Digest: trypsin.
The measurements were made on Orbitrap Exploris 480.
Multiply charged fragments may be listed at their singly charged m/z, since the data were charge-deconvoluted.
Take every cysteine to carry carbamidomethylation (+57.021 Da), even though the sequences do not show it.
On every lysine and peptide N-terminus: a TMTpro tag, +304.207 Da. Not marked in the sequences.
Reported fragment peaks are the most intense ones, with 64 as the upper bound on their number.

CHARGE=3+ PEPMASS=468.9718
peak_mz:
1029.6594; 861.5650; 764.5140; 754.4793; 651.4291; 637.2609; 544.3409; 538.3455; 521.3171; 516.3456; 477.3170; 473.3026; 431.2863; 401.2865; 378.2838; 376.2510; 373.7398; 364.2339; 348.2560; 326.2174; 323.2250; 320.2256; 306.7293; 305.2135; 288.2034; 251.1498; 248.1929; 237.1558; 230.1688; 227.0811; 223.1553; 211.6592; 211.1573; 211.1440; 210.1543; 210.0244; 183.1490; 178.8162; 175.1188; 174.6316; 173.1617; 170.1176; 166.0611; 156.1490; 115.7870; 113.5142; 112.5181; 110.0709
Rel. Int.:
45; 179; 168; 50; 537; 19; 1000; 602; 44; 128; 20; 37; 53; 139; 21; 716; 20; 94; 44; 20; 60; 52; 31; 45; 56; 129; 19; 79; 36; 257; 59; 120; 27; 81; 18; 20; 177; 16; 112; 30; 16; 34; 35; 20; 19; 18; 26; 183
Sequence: APAPILHLLR
Match confidence: very strong, 99%
Competing matches: none close
Mods: only the fixed ones
Elemental formula: C60[13C]7H114N16[15N]2O14
Calculated mass: 1403.8937 Da
Precursor error: -0.1 ppm
Share of listed intensity explained: 83%
Cleavages seen: 9 of 9
Order taken from the database: none
Assigned peaks: 110.0709 imm(H) | 175.1188 y(1) | 183.1490 internal PI-CO | 211.1440 internal PI | 223.1553 internal LH-CO | 251.1498 internal LH | 288.2034 y(2) | 305.2135 tag ion | 326.2174 y(5)++ | 348.2560 a(1) | 364.2339 internal ILH | 376.2510 b(1) | 401.2865 y(3) | 431.2863 y(7)++ | 473.3026 b(2) | 477.3170 internal ILHL | 516.3456 a(3) | 521.3171 y(4)-NH3 | 538.3455 y(4) | 544.3409 b(3) | 651.4291 y(5) | 754.4793 b(5) | 764.5140 y(6) | 861.5650 y(7) | 1029.6594 y(9)